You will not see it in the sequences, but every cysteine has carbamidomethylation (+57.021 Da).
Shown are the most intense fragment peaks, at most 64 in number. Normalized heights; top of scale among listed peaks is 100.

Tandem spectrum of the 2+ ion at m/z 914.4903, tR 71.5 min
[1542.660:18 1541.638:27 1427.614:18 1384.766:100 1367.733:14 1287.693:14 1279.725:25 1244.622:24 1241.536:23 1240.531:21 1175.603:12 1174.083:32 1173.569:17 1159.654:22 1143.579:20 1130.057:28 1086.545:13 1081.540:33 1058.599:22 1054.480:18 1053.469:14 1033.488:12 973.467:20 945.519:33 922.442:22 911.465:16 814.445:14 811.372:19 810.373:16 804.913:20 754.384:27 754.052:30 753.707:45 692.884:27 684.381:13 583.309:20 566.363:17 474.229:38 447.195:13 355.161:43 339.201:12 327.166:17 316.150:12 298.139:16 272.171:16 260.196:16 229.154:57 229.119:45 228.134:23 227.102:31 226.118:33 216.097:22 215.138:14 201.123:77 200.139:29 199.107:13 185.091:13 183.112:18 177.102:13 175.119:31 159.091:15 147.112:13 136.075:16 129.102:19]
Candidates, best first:
  DLSQPQTLEELNTVLK, almost certain
Mods: none; Formula: C79H134N20O29; Monoisotopic mass: 1826.9626 Da; Mass error: +1.9 ppm; Intensity explained: 30%; Bond coverage: 9 of 15; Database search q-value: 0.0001; Protein match: Lactoperoxidase (LPO, P22079); Location: 574-589; Taxon: Homo sapiens; Cleavage: one end was not made by the enzyme
Fragment annotation:
- y1-H2O, 129.102
- y1, 147.112
- a2, 201.123
- b2, 229.119
- y2, 260.196
- b3-H2O, 298.139
- b3, 316.150
- PQT internal, 327.166
- y12-NH3++, 684.381
- y12++, 692.884
- y8, 945.519
- y9, 1058.599
- y10, 1159.654
- y11, 1287.693
- y12-NH3, 1367.733
- y12, 1384.766

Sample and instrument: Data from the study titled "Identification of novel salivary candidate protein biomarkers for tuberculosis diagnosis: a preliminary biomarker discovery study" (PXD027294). Source species: Homo sapiens. Recorded for this sample: material: saliva. The protein sample was treated with trypsin for digestion. For these measurements the instrument was Q Exactive and fragmentation was done by HCD.